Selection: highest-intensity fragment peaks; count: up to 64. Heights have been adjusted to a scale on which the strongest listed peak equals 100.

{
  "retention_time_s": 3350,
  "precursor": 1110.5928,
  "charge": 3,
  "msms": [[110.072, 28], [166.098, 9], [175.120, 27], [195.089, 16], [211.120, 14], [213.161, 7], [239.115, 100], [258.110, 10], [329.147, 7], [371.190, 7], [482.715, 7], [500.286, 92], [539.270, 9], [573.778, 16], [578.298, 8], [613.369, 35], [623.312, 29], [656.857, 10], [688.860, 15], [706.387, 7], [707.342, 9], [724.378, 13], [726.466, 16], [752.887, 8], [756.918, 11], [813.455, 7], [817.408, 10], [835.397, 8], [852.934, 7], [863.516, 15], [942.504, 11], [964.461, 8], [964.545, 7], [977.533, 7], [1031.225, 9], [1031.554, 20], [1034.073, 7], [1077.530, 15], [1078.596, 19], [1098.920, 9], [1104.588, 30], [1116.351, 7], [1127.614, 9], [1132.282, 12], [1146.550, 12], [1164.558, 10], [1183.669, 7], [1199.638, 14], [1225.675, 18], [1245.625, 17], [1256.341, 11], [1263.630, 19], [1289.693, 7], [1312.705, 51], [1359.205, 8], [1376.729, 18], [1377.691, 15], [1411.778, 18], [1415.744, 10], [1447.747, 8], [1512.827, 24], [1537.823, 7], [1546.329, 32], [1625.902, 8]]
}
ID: HTPEIEQELSVIAGEALTVSFNTHLLPIDR
Certainty: 99%
Other possibilities: none
PTMs: none
Molecular formula: C148H237N39O48
Mass error: +7.9 ppm
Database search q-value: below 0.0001
Measured neutral mass: 3328.757 Da
Fragment ions:
| m/z | ion |
|---|---|
| 175.120 | y1 |
| 500.286 | y4 |
| 613.369 | y5 |
| 726.466 | y6 |
| 863.516 | y7 |
| 1078.596 | y9 |
| 1225.675 | y10 |
| 1312.705 | y11 |
| 656.857 | y11^2 |
| 1411.778 | y12 |
| 706.387 | y12^2 |
| 1512.827 | y13 |
| 756.918 | y13^2 |
| 1625.902 | y14 |
| 813.455 | y14^2 |
| 977.533 | y18^2 |
| 1034.073 | y19^2 |
| 1183.669 | y22^2 |
| 1546.329 | y28^2 |
| 1031.225 | y28^3 |
| 239.115 | b2 |
| 578.298 | b5 |
| 707.342 | b6 |
| 835.397 | b7 |
| 1077.530 | b9 |
| 539.270 | b9^2 |
| 1164.558 | b10 |
| 1263.630 | b11 |
| 1376.729 | b12 |
| 688.860 | b12^2 |
| 1447.747 | b13 |
| 724.378 | b13^2 |
| 752.887 | b14^2 |
| 817.408 | b15^2 |
| 852.934 | b16^2 |
| 1359.205 | b25^2 |
| 1415.744 | b26^2 |
| 1537.823 | y28-17^2 |
| 1146.550 | b10-18 |
| 573.778 | b10-18^2 |
| 1245.625 | b11-18 |
| 623.312 | b11-18^2 |
| 211.120 | a2 |
| 1104.588 | parent-18^3 |
| 213.161 | int VI |
| 258.110 | int EQ |
| 329.147 | int AGEA |
| 110.072 | imm. H |
| 1031.554 | y28^3 M+1 |

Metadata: Species in the dataset: Nitratidesulfovibrio vulgaris str. Hildenborough and Methanococcus maripaludis S2. Sample details: material: whole cells; medium: CCMA medium, anaerobic, 37 °C; time: stationary phase. The protease here was trypsin. These are HCD spectra acquired on Orbitrap Exploris 480.